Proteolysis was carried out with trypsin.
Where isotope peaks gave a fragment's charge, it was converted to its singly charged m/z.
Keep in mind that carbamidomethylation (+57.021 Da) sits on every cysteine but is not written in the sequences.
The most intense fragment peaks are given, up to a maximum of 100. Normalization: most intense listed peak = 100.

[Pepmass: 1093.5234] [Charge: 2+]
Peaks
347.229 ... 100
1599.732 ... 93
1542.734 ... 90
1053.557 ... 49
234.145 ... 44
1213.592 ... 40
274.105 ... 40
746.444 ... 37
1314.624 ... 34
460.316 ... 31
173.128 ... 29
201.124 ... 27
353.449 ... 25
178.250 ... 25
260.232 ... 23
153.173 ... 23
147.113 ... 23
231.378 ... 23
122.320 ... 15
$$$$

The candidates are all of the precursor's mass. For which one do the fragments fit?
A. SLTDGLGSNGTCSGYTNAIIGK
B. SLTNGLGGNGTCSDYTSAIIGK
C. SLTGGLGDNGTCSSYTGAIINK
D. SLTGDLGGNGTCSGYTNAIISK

The peptide is SLTGDLGGNGTCSGYTNAIISK (D). The b and y ion matches total 4 for A, 2 for B, 5 for C and 11 for D.

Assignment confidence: almost certain
Matched peaks:
* 147.113 = y(1)
* 173.128 = a(2)
* 201.124 = b(2)
* 234.145 = y(2)
* 274.105 = internal TGD
* 347.229 = y(3)
* 460.316 = y(4)
* 746.444 = y(7)
* 1053.557 = y(10)
* 1213.592 = y(11)
* 1314.624 = y(12)
* 1542.734 = y(15)
* 1599.732 = y(16)